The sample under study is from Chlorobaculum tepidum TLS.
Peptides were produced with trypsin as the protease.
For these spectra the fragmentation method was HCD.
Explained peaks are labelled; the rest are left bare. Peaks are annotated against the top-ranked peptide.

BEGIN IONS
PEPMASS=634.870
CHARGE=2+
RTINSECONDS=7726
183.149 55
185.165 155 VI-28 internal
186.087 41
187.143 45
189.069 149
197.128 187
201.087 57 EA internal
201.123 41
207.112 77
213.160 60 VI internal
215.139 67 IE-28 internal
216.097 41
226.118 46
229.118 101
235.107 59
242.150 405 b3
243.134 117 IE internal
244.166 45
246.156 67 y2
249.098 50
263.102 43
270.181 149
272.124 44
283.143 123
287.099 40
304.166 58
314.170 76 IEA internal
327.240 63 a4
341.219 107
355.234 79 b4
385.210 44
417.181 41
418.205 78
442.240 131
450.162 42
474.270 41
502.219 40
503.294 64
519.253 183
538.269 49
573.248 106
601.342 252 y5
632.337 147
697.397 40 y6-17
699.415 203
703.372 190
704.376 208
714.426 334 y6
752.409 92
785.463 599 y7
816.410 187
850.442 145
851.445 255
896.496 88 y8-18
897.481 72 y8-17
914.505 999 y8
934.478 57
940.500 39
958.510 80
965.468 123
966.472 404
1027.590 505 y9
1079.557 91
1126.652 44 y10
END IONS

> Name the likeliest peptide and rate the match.
AAVIEALNQIAR, 99%
Probably mixed in: GMIDFAITGADR (2+), giving b2 189.069, b4 417.181, y4 418.205, y5 519.253, y6 632.337, y7 703.372, y8 850.442, y9 965.468